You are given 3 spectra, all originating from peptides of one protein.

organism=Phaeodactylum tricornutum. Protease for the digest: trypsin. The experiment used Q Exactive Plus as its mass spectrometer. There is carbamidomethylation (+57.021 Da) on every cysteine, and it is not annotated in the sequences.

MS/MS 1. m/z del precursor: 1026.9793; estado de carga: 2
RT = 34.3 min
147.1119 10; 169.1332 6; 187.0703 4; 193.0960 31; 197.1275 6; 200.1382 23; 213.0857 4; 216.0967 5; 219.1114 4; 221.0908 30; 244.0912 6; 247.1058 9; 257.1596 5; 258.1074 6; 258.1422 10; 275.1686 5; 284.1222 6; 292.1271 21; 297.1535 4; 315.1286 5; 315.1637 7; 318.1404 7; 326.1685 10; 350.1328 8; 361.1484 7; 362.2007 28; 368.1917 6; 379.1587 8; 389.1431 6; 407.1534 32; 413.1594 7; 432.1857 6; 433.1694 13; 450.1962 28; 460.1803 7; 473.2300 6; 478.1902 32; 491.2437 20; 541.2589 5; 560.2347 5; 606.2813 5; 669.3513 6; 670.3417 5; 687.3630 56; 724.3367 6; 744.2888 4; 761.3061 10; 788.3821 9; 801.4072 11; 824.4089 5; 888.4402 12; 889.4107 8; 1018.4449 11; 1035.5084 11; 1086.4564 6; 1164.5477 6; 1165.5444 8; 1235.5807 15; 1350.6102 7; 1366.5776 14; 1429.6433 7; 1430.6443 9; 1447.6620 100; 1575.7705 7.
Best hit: GYADAKPDAEFSNPVESQK [99%]
Labelled peaks:
147.1119 10 y1; 169.1332 6 internal-PV-28; 187.0703 4 internal-AD; 193.0960 31 a2; 197.1275 6 internal-PV; 200.1382 23 internal-AK; 213.0857 4 internal-PD; 216.0967 5 internal-SQ; 219.1114 4 none; 221.0908 30 b2; 244.0912 6 none; 247.1058 9 none; 257.1596 5 y2-18; 258.1074 6 internal-ADA; 258.1422 10 y2-17; 275.1686 5 y2; 284.1222 6 internal-PDA; 292.1271 21 b3; 297.1535 4 none; 315.1286 5 none; 315.1637 7 internal-DAK; 318.1404 7 none; 326.1685 10 internal-PVE; 350.1328 8 internal-YAD; 361.1484 7 none; 362.2007 28 y3; 368.1917 6 none; 379.1587 8 a4; 389.1431 6 b4-18; 407.1534 32 b4; 413.1594 7 none; 432.1857 6 none; 433.1694 13 none; 450.1962 28 a5; 460.1803 7 b5-18; 473.2300 6 y4-18; 478.1902 32 b5; 491.2437 20 y4; 541.2589 5 internal-PVESQ; 560.2347 5 internal-PDAEF; 606.2813 5 b6; 669.3513 6 y6-18; 670.3417 5 y6-17; 687.3630 56 y6; 724.3367 6 y13^2+; 744.2888 4 none; 761.3061 10 none; 788.3821 9 y14^2+; 801.4072 11 y7; 824.4089 5 none; 888.4402 12 y8; 889.4107 8 b9; 1018.4449 11 b10; 1035.5084 11 y9; 1086.4564 6 none; 1164.5477 6 y10; 1165.5444 8 y10 isotope; 1235.5807 15 y11; 1350.6102 7 y12; 1366.5776 14 b13; 1429.6433 7 y13-18; 1430.6443 9 y13-17; 1447.6620 100 y13; 1575.7705 7 y14.

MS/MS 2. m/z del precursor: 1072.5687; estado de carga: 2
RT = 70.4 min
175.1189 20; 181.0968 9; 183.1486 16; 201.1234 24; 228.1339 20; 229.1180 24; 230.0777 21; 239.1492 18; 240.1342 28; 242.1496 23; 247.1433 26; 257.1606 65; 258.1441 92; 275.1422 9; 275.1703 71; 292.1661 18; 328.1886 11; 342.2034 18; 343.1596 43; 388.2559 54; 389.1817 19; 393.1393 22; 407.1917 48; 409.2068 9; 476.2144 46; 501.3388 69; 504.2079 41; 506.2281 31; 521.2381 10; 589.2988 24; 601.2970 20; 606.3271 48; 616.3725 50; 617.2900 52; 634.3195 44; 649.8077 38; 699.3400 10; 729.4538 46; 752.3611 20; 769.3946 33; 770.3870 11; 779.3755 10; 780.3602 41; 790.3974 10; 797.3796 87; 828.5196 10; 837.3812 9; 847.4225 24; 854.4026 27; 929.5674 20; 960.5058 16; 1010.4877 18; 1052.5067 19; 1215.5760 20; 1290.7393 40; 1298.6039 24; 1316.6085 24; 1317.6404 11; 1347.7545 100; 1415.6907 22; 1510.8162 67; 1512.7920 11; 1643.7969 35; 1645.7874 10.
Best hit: KYDNLYGPTYTVLDLLQK [99%]
Labelled peaks:
175.1189 20 none; 181.0968 9 none; 183.1486 16 none; 201.1234 24 internal-TV; 228.1339 20 internal-NL; 229.1180 24 internal-LD; 230.0777 21 internal-DN; 239.1492 18 none; 240.1342 28 none; 242.1496 23 internal-LQ; 247.1433 26 none; 257.1606 65 y2-18; 258.1441 92 y2-17; 275.1422 9 b2-17; 275.1703 71 y2; 292.1661 18 b2; 328.1886 11 internal-VLD; 342.2034 18 internal-LDL; 343.1596 43 internal-DNL; 388.2559 54 y3; 389.1817 19 b3-18; 393.1393 22 internal-YDN; 407.1917 48 b3; 409.2068 9 none; 476.2144 46 none; 501.3388 69 y4; 504.2079 41 b4-17; 506.2281 31 internal-YDNL; 521.2381 10 b4; 589.2988 24 none; 601.2970 20 none; 606.3271 48 a5; 616.3725 50 y5; 617.2900 52 b5-17; 634.3195 44 b5; 649.8077 38 b11-18^2+; 699.3400 10 b12-18^2+; 729.4538 46 y6; 752.3611 20 none; 769.3946 33 none; 770.3870 11 none; 779.3755 10 b6-18; 780.3602 41 b6-17; 790.3974 10 none; 797.3796 87 b6; 828.5196 10 y7; 837.3812 9 b7-17; 847.4225 24 none; 854.4026 27 b7; 929.5674 20 y8; 960.5058 16 none; 1010.4877 18 none; 1052.5067 19 b9; 1215.5760 20 b10; 1290.7393 40 y11; 1298.6039 24 b11-18; 1316.6085 24 b11; 1317.6404 11 none; 1347.7545 100 y12; 1415.6907 22 b12; 1510.8162 67 y13; 1512.7920 11 none; 1643.7969 35 b14; 1645.7874 10 none.

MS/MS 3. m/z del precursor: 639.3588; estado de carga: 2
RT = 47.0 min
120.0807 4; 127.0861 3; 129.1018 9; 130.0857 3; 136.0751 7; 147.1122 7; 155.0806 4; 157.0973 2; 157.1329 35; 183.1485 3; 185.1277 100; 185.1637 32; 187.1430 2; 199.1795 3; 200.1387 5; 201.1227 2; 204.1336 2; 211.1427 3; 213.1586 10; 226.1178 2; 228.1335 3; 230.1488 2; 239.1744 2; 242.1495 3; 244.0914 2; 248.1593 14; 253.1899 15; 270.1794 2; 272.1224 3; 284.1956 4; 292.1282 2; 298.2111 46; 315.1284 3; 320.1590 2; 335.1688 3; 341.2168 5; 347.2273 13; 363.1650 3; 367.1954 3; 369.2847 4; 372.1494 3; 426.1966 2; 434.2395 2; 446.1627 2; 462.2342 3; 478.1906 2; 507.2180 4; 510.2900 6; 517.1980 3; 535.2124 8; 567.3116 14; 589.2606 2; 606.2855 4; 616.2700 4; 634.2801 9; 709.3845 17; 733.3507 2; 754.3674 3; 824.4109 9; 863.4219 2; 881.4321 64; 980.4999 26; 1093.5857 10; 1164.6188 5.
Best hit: IALVGDAAGYVTK [99%]
Labelled peaks:
120.0807 4 none; 127.0861 3 none; 129.1018 9 y1-18; 130.0857 3 y1-17; 136.0751 7 Y immonium; 147.1122 7 y1; 155.0806 4 none; 157.0973 2 internal-VG; 157.1329 35 a2; 183.1485 3 none; 185.1277 100 b2; 185.1637 32 internal-LV-28; 187.1430 2 none; 199.1795 3 none; 200.1387 5 none; 201.1227 2 internal-VT; 204.1336 2 none; 211.1427 3 none; 213.1586 10 internal-LV; 226.1178 2 none; 228.1335 3 none; 230.1488 2 y2-18; 239.1744 2 none; 242.1495 3 none; 244.0914 2 internal-GDA; 248.1593 14 y2; 253.1899 15 none; 270.1794 2 internal-LVG; 272.1224 3 internal-VGD; 284.1956 4 internal-ALV; 292.1282 2 internal-AGY; 298.2111 46 b3; 315.1284 3 internal-GDAA; 320.1590 2 internal-GYV; 335.1688 3 none; 341.2168 5 internal-ALVG; 347.2273 13 y3; 363.1650 3 internal-AAGY; 367.1954 3 none; 369.2847 4 none; 372.1494 3 none; 426.1966 2 none; 434.2395 2 none; 446.1627 2 none; 462.2342 3 none; 478.1906 2 none; 507.2180 4 none; 510.2900 6 y4; 517.1980 3 none; 535.2124 8 none; 567.3116 14 y5; 589.2606 2 none; 606.2855 4 none; 616.2700 4 none; 634.2801 9 none; 709.3845 17 y7; 733.3507 2 none; 754.3674 3 none; 824.4109 9 y8; 863.4219 2 y9-18; 881.4321 64 y9; 980.4999 26 y10; 1093.5857 10 y11; 1164.6188 5 y12.

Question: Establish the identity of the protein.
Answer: Geranylgeranyl diphosphate reductase, chloroplastic (PTTT1_LOCUS1495, A0A8J9T4A5).

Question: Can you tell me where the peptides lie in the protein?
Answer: IALVGDAAGYVTK (214-226), KYDNLYGPTYTVLDLLQK (269-286), GYADAKPDAEFSNPVESQK (342-360).

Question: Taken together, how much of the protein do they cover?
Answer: Coverage = 50/362 residues = 14%.